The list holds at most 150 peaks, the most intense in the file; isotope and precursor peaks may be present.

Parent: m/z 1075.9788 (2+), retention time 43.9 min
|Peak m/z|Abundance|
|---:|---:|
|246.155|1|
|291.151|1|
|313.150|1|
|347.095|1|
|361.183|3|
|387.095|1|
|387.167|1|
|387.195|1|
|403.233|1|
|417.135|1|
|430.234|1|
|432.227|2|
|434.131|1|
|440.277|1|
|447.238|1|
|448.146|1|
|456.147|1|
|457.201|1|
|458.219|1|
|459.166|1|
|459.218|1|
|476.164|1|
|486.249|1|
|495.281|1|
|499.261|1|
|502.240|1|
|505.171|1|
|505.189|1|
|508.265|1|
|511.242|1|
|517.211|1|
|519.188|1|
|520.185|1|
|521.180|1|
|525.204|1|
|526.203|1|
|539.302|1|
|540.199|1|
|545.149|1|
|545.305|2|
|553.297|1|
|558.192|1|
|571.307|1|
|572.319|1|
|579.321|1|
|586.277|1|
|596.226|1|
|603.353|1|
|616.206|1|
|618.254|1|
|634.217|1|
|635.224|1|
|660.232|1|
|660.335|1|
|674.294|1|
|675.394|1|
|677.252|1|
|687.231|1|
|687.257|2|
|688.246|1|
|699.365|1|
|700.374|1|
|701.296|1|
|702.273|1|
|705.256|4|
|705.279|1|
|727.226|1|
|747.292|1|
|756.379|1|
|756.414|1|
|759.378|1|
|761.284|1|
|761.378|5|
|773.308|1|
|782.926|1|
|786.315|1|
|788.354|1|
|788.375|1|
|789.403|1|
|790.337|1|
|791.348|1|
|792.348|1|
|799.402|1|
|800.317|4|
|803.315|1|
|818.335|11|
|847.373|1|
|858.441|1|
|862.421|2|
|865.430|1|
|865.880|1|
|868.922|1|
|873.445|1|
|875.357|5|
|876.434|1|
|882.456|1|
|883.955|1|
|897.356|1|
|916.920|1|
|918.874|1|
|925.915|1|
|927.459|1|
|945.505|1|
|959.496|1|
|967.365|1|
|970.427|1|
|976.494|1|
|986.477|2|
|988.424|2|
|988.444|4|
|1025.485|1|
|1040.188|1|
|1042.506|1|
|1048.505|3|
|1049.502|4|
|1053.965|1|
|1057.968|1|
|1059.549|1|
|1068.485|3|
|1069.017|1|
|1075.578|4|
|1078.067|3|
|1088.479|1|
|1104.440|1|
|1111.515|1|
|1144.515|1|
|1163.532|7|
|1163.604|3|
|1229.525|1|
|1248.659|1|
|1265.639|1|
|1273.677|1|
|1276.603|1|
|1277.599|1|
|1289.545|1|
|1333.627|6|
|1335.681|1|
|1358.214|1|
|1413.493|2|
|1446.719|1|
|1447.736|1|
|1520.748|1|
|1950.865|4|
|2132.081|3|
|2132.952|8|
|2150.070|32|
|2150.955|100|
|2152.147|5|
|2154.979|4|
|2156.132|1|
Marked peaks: 246.155 is y2, 361.183 is y3, 432.227 is y4, 434.131 is TGC[Carbamidomethyl]D internal, 519.188 is b5, 545.305 is y5, 616.206 is b6-H2O, 634.217 is b6, 660.335 is y6, 677.252 is a7, 687.231 is b7-H2O, 705.256 is b7, 759.378 is y14++, 761.378 is y7, 790.337 is a8, 800.317 is b8-H2O, 818.335 is b8, 862.421 is y8, 875.357 is b9, 916.920 is y17-NH3++, 970.427 is b10-H2O, 988.444 is b10, 1048.505 is y9, 1049.502 is y9 iso1, 1163.532 is y10, 1276.603 is y11, 1277.599 is y11 iso1, 1289.545 is b12, 1333.627 is y12, 1446.719 is y13, 1950.865 is y18, 2150.955 is prec
ID: AETGC[Carbamidomethyl]DALGLDWTTDIADAR
Reliability: confident
Close rivals: none
Mods: carbamidomethylation on C5 | Molecular formula: C89H139N25O35S | Intensity explained: 56% | Backbone bonds with an ion: 15 of 19 | Species: Escherichia coli | Measured neutral mass: 2149.943 Da | Cleavage: one end was not made by the enzyme

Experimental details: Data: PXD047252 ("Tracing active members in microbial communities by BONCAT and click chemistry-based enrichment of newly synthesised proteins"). The study's record names Saccharomyces cerevisiae and Escherichia coli str. K-12 substr. W3110. Sample conditions: extract: newly synthesised protein eluate (amino acid-blocked streptavidin beads). Protein cleavage by trypsin. Measurements were performed with Bruker Daltonics timsTOF series as the instrument.